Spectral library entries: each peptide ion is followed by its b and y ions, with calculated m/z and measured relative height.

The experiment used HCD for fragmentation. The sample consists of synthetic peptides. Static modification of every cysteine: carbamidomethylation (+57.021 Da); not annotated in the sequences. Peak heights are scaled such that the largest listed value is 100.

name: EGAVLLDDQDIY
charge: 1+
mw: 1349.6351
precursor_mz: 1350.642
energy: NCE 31
moz: [187.071,258.108,357.177,470.261,583.345,698.372,813.399,941.457,1056.484,1169.568]
rel: [12,67,94,100,32,16,17,9,29,6]
label: ["b2","b3","b4","b5","b6","b7","b8","b9","b10","b11"]

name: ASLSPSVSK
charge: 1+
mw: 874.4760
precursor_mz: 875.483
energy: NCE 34
moz: [147.113,159.076,234.145,272.160,333.213,359.193,420.245,456.245,517.298,543.277,604.330,642.346,717.414,804.446]
rel: [2,2,14,3,12,20,7,2,100,5,22,4,7,4]
label: ["y1","b2","y2","b3","y3","b4","y4","b5","y5","b6","y6","b7","y7","y8"]

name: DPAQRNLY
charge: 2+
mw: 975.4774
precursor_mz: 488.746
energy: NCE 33
moz: [182.081,213.087,284.124,284.646,295.165,341.667,398.209,409.208,412.183,431.233,565.309,568.284,682.327,693.368,764.405,795.411,861.458]
rel: [45,29,14,3,5,12,6,1,3,32,24,10,31,66,100,11,5]
label: ["y1","b2","b3","b5++","y2","b6++","b7++","y3","b4","y7++","y4","b5","b6","y5","y6","b7","y7"]

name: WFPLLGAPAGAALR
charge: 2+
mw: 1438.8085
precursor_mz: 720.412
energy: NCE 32
moz: [175.119,288.203,328.198,334.155,359.240,363.716,431.208,448.769,487.299,505.311,544.292,553.838,558.336,627.372,655.389,657.376,726.426,783.447,785.434,896.531,1009.615,1106.668,1253.736]
rel: [7,1,8,25,1,2,6,2,4,1,4,43,3,5,92,5,15,100,1,60,14,53,1]
label: ["y1","y2","y7++","b2","y3","y8++","b3","y10++","y5","y11++","b4","y12++","y6","y13++","y7","b5","y8","y9","b7","y10","y11","y12","y13"]

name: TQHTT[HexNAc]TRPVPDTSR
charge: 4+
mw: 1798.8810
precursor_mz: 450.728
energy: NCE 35
moz: [175.119,230.114,262.151,288.143,363.199,367.172,444.897,464.254,478.226,514.778,575.278,666.841,771.400]
rel: [27,28,3,8,100,18,3,6,8,15,43,12,47]
label: ["y1","b2","y2","y5++","y3","b3","y10+++","y8++","y4","y9++","y5","y10++","y7"]